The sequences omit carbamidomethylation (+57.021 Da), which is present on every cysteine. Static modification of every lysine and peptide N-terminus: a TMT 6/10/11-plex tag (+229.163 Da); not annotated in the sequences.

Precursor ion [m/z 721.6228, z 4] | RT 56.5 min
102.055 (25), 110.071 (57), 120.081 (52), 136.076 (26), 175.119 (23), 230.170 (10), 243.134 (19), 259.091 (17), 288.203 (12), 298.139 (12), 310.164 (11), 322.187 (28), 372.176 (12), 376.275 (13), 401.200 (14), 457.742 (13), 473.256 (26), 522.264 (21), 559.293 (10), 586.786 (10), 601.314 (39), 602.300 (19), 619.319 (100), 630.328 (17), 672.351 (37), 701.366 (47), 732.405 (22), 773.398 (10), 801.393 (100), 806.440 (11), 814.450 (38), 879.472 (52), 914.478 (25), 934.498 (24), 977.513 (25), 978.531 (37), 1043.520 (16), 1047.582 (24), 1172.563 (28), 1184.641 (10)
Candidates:
1) GADQAELEEIAFDSSLVFIPAEFR 0.99
Modified residues: only the fixed ones
Formula: C128[13C]4H200N29[15N]O42
Calculated monoisotopic mass: 2882.4541 Da
Error: +2.8 ppm
Bond coverage: 14 of 23
Protein: Collagen alpha-3(VI) chain (COL6A3, P12111)
Protein's organism: Homo sapiens
Annotation:
- 102.055: imm E
- 120.081: imm F
- 175.119: y1
- 230.170: cleaved tag
- 243.134: int(EL)
- 259.091: int(EE)
- 298.139: int(PAE)
- 310.164: y5++
- 322.187: y2
- 372.176: int(ELE)
- 473.256: b3
- 522.264: y4
- 601.314: b4
- 619.319: y5
- 672.351: b5
- 732.405: y6
- 773.398: a6
- 801.393: b6
- 879.472: y7
- 914.478: b7
- 978.531: y8
- 1043.520: b8
- 1172.563: b9

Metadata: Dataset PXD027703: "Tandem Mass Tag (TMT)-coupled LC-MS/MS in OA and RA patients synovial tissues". The sample comes from Homo sapiens. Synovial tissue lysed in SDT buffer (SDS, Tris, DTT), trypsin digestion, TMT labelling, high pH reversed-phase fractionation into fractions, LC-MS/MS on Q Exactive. Sample conditions: run type: fraction series; material: synovial tissue; mixed groups: rheumatoid arthritis pools and osteoarthritis pools; extract: high pH reversed-phase peptide fraction. Peptides were produced with trypsin as the protease. Precursors were fragmented using HCD; instrument: Q Exactive.